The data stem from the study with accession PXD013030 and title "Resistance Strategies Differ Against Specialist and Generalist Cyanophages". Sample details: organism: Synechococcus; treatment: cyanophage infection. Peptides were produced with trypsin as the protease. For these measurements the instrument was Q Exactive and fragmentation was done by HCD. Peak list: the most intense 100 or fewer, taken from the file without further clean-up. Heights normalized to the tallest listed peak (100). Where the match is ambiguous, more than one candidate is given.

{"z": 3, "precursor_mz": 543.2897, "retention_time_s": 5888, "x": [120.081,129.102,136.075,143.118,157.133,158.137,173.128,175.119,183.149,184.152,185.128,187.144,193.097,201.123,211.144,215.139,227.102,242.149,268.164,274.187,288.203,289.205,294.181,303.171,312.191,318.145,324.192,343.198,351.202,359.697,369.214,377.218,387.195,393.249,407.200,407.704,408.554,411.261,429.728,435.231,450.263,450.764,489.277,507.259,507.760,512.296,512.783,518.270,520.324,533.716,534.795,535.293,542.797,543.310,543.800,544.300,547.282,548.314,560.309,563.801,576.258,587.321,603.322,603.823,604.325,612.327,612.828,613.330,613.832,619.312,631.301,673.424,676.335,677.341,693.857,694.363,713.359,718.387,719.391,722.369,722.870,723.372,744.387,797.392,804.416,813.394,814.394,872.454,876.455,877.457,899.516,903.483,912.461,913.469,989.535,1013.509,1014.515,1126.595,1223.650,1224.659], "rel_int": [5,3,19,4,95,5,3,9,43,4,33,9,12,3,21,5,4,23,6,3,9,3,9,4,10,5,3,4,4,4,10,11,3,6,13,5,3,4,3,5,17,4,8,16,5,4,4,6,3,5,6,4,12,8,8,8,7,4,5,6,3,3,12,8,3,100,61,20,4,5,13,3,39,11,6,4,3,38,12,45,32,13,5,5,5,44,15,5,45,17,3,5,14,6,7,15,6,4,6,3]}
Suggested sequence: AIGYPLTVHGTGGQTR (confidence 99%)
Modifications: none
Calculated mass: 1626.8478 Da
Matched intensity: 68%
Bonds covered: 11 of 15
Cleavage: one end was not made by the enzyme
Stretches of unproven order: A1-I2, G12-T15
Marked peaks:
175.119  y1
518.270  y5
619.312  y6
676.335  y7
813.394  y8
407.200  y8^2
912.461  y9
1013.509  y10
507.259  y10^2
1126.595  y11
563.801  y11^2
1223.650  y12
612.327  y12^2
693.857  y13^2
722.369  y14^2
185.128  b2
242.149  b3
603.322  y12-H2O^2
713.359  y14-H2O^2
157.133  a2
173.128  TV-CO internal
183.149  PL-CO internal
187.144  LT-CO internal
201.123  TV internal
211.144  PL internal
215.139  LT internal
294.181  PLT-H2O internal
312.191  PLT internal
318.145  GYP internal
411.261  PLTV internal
548.314  PLTVH internal
136.075  immonium Y
158.137  a2 13C
184.152  PL-CO internal 13C
407.704  y8^2 13C
507.760  y10^2 13C
603.823  y12-H2O^2 13C
604.325  y12-H2O^2 13C2
612.828  y12^2 13C
613.330  y12^2 13C2
613.832  y12^2 13C3
677.341  y7 13C
694.363  y13^2 13C
722.870  y14^2 13C
723.372  y14^2 13C2
814.394  y8 13C
913.469  y9 13C
1014.515  y10 13C
1224.659  y12 13C